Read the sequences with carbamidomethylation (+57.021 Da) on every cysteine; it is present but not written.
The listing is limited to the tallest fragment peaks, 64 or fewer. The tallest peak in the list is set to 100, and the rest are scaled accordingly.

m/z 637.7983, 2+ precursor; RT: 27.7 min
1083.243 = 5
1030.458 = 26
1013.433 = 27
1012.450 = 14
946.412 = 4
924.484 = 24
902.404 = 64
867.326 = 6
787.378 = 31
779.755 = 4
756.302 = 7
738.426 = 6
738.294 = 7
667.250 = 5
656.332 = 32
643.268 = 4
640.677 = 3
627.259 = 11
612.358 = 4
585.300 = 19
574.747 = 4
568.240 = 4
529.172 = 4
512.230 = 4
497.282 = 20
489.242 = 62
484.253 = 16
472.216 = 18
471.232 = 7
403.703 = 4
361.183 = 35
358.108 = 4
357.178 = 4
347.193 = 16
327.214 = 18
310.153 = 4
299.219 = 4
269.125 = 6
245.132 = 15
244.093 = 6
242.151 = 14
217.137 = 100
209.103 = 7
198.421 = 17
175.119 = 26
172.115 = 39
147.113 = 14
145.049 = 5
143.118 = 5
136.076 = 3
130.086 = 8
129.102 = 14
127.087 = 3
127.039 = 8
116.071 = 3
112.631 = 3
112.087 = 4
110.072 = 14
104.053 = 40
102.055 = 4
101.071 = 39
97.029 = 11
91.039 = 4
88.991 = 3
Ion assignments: y1 +K 147.11 | y3 +AE 347.19 | y4 +H 484.25 | y5 +T 585.30 | y6 +A 656.33 | y7 +M 787.38 | y8 +D 902.40 | y9 +Q 1030.46 | b2 +ML 245.13 | y1-18 129.10 | y1-17 130.09 | y9-18 1012.45 | y9-17 1013.43 | a2 217.14 | int(HA) 209.10 | int(LQ) 242.15 | int(QD) 244.09 | int(ATH) 310.15 | int(LQD) 357.18 | immonium Q 101.07 | immonium E 102.06 | immonium M 104.05 | immonium H 110.07
Interpretation: MLQDMATHAEK
Assignment confidence: high
Other contenders: nothing close
Chemical formula: C52H87N15O18S2
Error: +2.0 ppm
Cleavages seen: 8 of 10
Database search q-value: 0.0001
Source protein: Spectrin beta chain (A0A3Q0KNV9)
Location: 1444-1454
Precursor neutral mass: 1273.582 Da
Stretches of unproven order: M1-L2, A9-E10

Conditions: Sample from Schistosoma mansoni. The sample: material: esophageal fragment; time: adult, 45 days after mouse infection. Peptides were generated by digestion with trypsin.